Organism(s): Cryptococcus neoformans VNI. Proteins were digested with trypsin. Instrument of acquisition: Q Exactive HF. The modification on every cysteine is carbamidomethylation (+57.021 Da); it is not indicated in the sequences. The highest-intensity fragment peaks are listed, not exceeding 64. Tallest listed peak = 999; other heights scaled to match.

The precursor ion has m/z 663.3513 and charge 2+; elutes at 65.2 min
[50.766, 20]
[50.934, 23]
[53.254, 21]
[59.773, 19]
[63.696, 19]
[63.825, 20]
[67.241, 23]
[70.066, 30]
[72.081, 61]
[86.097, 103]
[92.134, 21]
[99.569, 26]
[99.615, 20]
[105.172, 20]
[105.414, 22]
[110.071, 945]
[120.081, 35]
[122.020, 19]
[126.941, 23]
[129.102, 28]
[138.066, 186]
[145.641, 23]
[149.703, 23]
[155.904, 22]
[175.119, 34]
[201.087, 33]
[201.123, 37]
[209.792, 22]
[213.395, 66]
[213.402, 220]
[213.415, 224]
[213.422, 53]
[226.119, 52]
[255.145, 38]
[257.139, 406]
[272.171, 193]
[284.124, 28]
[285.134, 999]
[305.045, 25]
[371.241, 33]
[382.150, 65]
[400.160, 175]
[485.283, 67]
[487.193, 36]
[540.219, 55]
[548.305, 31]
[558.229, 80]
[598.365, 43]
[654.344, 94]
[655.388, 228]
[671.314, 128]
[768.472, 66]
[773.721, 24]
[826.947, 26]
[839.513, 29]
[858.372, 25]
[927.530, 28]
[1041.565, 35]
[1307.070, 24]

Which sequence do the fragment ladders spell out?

The precursor's neutral mass is 1324.688 Da, given m/z 663.3513 and charge 2+.

y ions, from the C-terminus, starting at water plus a proton (19.018):
y1 175.119: +156.101 = R
y2 272.171: +97.052 = P
y3 371.241: +99.070 = V
y4 485.283: +114.042 = N
y5 598.365: +113.082 = L/I
y6 655.388: +57.023 = G
y7 768.472: +113.084 = L/I
y8 839.513: +71.041 = A
y10 1041.565: +202.052 = a gap consistent with D + S
Last y ion to whole peptide (MH+): 284.13 = a gap consistent with F + H

From the N-terminus, the b series, with one proton (1.007) as its origin:
b2 285.134: +284.127 = a gap consistent with F + H
b3 400.160: +115.026 = D
b4 487.193: +87.033 = S
b5 558.229: +71.036 = A
b6 671.314: +113.085 = L/I

Reading, N- to C-terminus: {284.127}DSALGLNVPR (unresolved stretches are given as masses). Leu and Ile weigh the same, so both are written L.

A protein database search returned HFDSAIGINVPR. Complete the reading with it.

HF accounts for the 284.127 gap (calc. 284.127).
Total: 1324.689 Da calculated, 1324.688 Da from the precursor.

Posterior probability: 99%
Fragment matches: 285.134 -> b2 | 110.071 -> Imm-H | 257.139 -> a2 | 655.388 -> y6 | 272.171 -> y2 | 400.160 -> b3 | 671.314 -> b6 | 86.097 -> Imm-L/I | 654.344 -> p-18^2 | 558.229 -> b5 | 485.283 -> y4 | 768.472 -> y7 | 382.150 -> b3-18 | 72.081 -> Imm-V | 540.219 -> b5-18 | 598.365 -> y5 | 255.145 -> y2-17 | 487.193 -> b4 | 120.081 -> Imm-F | 1041.565 -> y10 | 175.119 -> y1 | 371.241 -> y3 | 70.066 -> Imm-P | 839.513 -> y8